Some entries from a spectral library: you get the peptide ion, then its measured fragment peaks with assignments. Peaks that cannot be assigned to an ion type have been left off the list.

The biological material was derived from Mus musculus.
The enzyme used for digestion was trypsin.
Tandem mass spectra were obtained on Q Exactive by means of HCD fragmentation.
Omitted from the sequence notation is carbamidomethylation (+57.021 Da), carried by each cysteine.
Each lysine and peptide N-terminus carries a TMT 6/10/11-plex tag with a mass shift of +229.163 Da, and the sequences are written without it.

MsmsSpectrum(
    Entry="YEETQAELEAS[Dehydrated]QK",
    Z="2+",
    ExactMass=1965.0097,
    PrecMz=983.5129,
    mz_array=[230.170, 243.135, 365.239, 376.276, 393.234, 487.309, 494.283, 504.335, 522.276, 573.356, 623.323, 644.393, 651.319, 724.371, 734.355, 752.366, 773.435, 852.430, 862.413, 880.425, 886.518, 951.459, 1015.561, 1052.511, 1080.505, 1086.598, 1193.589, 1305.617, 1322.634, 1393.661, 1394.665],
    intensity_array=[79, 3, 12, 26, 15, 4, 9, 6, 24, 100, 8, 16, 22, 4, 2, 10, 5, 5, 2, 23, 7, 13, 2, 4, 20, 4, 8, 2, 11, 7, 7],
    label=["cleaved tag", "internal EL", "a1", "y1", "b1", "y2-NH3", "a2", "y2", "b2", "y3", "a3", "y4", "b3", "a4", "b4-H2O", "b4", "y5", "a5", "b5-H2O", "b5", "y6", "b6", "y7", "a7", "b7", "y8", "b8", "b9-NH3", "b9", "b10", "b10 iso1"]
)
Match probability: 90%

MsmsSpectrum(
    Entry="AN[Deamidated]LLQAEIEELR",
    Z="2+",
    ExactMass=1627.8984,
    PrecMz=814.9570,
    mz_array=[102.056, 112.087, 158.093, 175.119, 201.087, 230.170, 243.134, 271.177, 273.213, 288.203, 301.207, 372.176, 416.235, 501.325, 529.319, 614.406, 642.402, 659.375, 770.461, 841.499, 859.453, 970.548, 987.512, 1083.621, 1100.595, 1213.678, 1328.709],
    intensity_array=[5, 6, 15, 44, 12, 50, 8, 13, 13, 63, 20, 6, 100, 7, 42, 5, 33, 17, 29, 16, 9, 30, 6, 5, 9, 21, 8],
    label=["imm(E)", "imm(R-NH3)", "y1-NH3", "y1", "internal AE", "cleaved tag", "internal EI", "y2-NH3", "a1", "y2", "b1", "internal EIE", "b2", "a3", "b3", "a4", "b4", "y5", "b5", "b6", "y7", "b7", "y8", "b8", "y9", "y10", "y11"]
)
Match probability: 99%

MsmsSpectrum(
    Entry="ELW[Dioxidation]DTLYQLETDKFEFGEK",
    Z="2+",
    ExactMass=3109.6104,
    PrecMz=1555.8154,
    mz_array=[136.076, 230.170, 331.218, 359.213, 376.276, 444.301, 472.297, 505.320, 562.341, 690.366, 709.410, 805.394, 838.450, 888.429, 906.441, 985.522, 1019.526, 1154.593, 1182.592, 1310.637, 1342.781, 1343.781],
    intensity_array=[3, 100, 22, 39, 23, 5, 12, 3, 15, 10, 17, 46, 6, 3, 15, 3, 13, 2, 5, 3, 5, 6],
    label=["imm(Y)", "cleaved tag", "a1", "b1", "y1", "a2", "b2", "y2", "y3", "b3", "y4", "b4", "y5", "b5-H2O", "b5", "y6", "b6", "a7", "b7", "b8", "y7", "y7 iso1"]
)
Match probability: 90%